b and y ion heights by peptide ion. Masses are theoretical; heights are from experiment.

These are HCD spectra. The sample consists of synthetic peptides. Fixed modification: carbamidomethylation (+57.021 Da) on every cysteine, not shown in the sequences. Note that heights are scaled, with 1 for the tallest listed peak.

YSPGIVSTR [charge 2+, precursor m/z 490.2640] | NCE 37
175.12  0.150 <y1+>
251.10  0.060 <b2+>
276.17  0.020 <y2+>
363.20  0.200 <y3+>
365.22  0.320 <y7++>
462.27  0.510 <y4+>
575.35  0.260 <y5+>
632.37  1.000 <y6+>
729.43  0.630 <y7+>
816.46  0.060 <y8+>

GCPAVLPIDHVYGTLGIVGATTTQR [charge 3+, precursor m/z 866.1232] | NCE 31
175.12  0.100 <y1+>
218.06  0.270 <b2+>
303.18  0.030 <y2+>
315.11  0.020 <b3+>
386.15  0.140 <b4+>
404.23  0.050 <y3+>
417.23  0.030 <y8++>
485.22  0.140 <b5+>
505.27  0.090 <y4+>
598.30  0.090 <b6+>
606.32  0.180 <y5+>
609.35  0.020 <y12++>
677.36  0.200 <y6+>
734.38  1.000 <y7+>
740.87  0.010 <b14++>
825.92  0.020 <b16++>
833.45  0.620 <y8+>
837.45  0.050 <y16++>
894.97  0.020 <y17++>
946.53  0.100 <y9+>
1000.03  0.310 <y19++>
1003.55  0.440 <y10+>
1056.58  0.160 <y20++>
1097.07  0.020 <b22++>
1106.11  0.060 <y21++>
1116.64  0.070 <y11+>
1141.63  0.040 <y22++>
1190.16  0.270 <y23++>
1217.68  0.030 <y12+>
1274.71  0.130 <y13+>
1322.66  0.020 <b12+>
1437.77  0.200 <y14+>
1480.73  0.010 <b14+>
1536.84  0.060 <y15+>
1650.83  0.020 <b16+>
1673.90  0.030 <y16+>
1788.92  0.020 <y17+>
1999.06  0.020 <y19+>

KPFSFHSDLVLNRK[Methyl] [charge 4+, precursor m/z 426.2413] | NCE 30
161.13  0.040 <y1+>
226.15  0.020 <b2+>
272.68  0.030 <y4++>
316.15  0.060 <b8+++>
317.23  0.020 <y2+>
365.88  0.100 <y9+++>
378.76  0.360 <y6++>
414.90  0.020 <y10+++>
431.27  0.140 <y3+>
436.27  0.100 <y7++>
443.91  0.090 <y11+++>
473.72  0.030 <b8++>
479.79  0.390 <y8++>
492.94  0.140 <y12+++>
525.29  0.370 <y13+++>
544.36  0.380 <y4+>
548.32  0.500 <y9++>
607.32  0.120 <b5+>
621.85  0.250 <y10++>
643.42  0.150 <y5+>
665.37  1.000 <y11++>
738.90  0.800 <y12++>
756.51  0.200 <y6+>
871.54  0.150 <y7+>
958.57  0.310 <y8+>
1095.63  0.040 <y9+>

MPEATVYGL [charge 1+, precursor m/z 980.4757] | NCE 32
229.10  0.276 <b2+>
352.19  0.224 <y3+>
358.14  0.741 <b3+>
429.18  0.500 <b4+>
530.23  1.000 <b5+>
629.30  0.466 <b6+>
792.36  0.155 <b7+>
849.44  0.172 <y8+>

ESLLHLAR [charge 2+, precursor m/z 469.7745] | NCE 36
175.12  0.280 <y1+>
217.08  0.140 <b2+>
246.16  0.210 <y2+>
248.65  0.500 <y4++>
305.20  0.140 <y5++>
330.17  0.050 <b3+>
359.24  0.500 <y3+>
361.74  0.030 <y6++>
405.25  0.040 <y7++>
496.30  1.000 <y4+>
580.31  0.010 <b5+>
609.38  0.540 <y5+>
722.47  0.170 <y6+>
809.50  0.080 <y7+>

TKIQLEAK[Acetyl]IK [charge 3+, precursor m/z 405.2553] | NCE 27
147.11  0.170 <y1+>
215.65  0.020 <y3++>
230.15  0.150 <b2+>
236.15  0.050 <b4++>
251.17  0.030 <y4++>
260.20  0.230 <y2+>
292.69  0.030 <b5++>
343.23  0.090 <b3+>
357.21  0.010 <b6++>
372.24  0.020 <y6++>
430.30  0.280 <y3+>
471.29  0.260 <b4+>
501.34  1.000 <y4+>
556.86  0.180 <y9++>
584.38  0.150 <b5+>
630.38  0.610 <y5+>
713.42  0.030 <b6+>
743.47  0.180 <y6+>
871.52  0.020 <y7+>